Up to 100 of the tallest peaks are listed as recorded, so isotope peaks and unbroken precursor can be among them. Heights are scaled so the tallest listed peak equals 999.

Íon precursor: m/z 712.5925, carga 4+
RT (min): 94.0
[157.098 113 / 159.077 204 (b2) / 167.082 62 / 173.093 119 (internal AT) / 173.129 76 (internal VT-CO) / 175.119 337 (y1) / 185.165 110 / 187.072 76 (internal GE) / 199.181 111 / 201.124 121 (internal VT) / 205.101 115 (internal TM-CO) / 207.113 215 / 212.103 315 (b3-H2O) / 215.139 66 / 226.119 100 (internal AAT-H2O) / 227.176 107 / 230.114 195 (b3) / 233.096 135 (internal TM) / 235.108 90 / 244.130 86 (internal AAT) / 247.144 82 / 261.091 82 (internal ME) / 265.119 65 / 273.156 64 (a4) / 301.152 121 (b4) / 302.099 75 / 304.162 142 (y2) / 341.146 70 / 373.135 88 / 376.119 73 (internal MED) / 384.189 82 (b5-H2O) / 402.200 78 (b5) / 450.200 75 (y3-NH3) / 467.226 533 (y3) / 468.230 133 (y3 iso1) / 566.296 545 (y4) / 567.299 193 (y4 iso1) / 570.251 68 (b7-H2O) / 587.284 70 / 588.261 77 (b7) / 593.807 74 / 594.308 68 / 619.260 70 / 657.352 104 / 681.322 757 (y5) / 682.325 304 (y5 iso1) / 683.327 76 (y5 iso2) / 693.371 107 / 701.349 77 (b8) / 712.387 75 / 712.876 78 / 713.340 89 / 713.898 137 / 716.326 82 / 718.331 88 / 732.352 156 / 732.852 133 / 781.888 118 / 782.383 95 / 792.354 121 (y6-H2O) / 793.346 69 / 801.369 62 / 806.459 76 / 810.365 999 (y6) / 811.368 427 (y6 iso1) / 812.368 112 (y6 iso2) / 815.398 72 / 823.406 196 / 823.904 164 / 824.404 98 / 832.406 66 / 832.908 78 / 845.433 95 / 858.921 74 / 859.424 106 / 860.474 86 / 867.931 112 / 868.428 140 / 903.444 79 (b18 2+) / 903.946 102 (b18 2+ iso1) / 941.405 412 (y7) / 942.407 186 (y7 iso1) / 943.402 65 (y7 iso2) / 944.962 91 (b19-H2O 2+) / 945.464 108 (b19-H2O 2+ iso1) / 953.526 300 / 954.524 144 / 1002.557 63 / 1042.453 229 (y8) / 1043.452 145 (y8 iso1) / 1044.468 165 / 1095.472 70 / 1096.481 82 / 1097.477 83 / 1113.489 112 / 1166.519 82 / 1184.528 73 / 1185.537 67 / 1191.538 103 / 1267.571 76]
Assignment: ASAATGEIK(+14.02)GH(+15.99)YFNVTAGTMEDVYER (low)

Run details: Enzyme used for proteolysis: trypsin. The data come from Q Exactive.